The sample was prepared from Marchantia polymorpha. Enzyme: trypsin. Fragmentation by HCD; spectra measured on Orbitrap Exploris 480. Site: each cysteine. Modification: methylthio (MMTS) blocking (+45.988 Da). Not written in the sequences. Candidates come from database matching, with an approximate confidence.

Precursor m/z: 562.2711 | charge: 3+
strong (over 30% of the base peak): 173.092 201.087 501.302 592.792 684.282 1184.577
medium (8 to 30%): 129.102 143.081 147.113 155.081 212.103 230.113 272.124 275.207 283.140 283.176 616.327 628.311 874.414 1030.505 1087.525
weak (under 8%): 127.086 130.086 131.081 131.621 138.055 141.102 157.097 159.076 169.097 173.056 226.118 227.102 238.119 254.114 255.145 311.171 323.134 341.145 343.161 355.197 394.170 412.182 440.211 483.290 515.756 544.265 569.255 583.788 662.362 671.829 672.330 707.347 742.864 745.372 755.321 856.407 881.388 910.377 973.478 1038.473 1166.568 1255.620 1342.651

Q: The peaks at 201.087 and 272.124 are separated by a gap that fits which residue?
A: A residue mass of 71.037, that of alanine (A), matches the observed gap of 71.037.

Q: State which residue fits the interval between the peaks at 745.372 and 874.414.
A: The residue mass of glutamate (E) is 129.043, which matches the gap of 129.042.

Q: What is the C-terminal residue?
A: That is lysine (K).

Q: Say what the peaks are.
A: 147.113 is y1 | 275.207 is y2 | 501.302 is y4 | 616.327 is y5 | 745.372 is y6 | 874.414 is y7 | 973.478 is y8 | 1030.505 is y9 | 515.756 is y9 2+ | 1087.525 is y10 | 544.265 is y10 2+ | 1184.577 is y11 | 592.792 is y11 2+ | 1255.620 is y12 | 628.311 is y12 2+ | 1342.651 is y13 | 671.829 is y13 2+ | 707.347 is y14 2+ | 742.864 is y15 2+ | 201.087 is b2 | 272.124 is b3 | 343.161 is b4 | 129.102 is y1-H2O | 130.086 is y1-NH3 | 483.290 is y4-H2O | 856.407 is y7-H2O | 1166.568 is y11-H2O | 583.788 is y11-H2O 2+ | 254.114 is b3-H2O | 412.182 is b5-H2O | 173.092 is a2 | 127.086 is int PG-CO | 131.081 is int AS-CO | 141.102 is int AP-CO | 143.081 is int AA | 155.081 is int PG | 157.097 is int GV | 159.076 is int AS | 169.097 is int AP | 212.103 is int PGG | 226.118 is int APG | 227.102 is int PE | 230.113 is int AAS | 283.140 is int APGG | 311.171 is int PGGV | 355.197 is int PEK | 440.211 is int PGGVE | 569.255 is int PGGVEE | 672.330 is y13 2+ iso1

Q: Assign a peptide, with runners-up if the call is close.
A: AEAASAPGGVEEDPEKK
How sure: 99%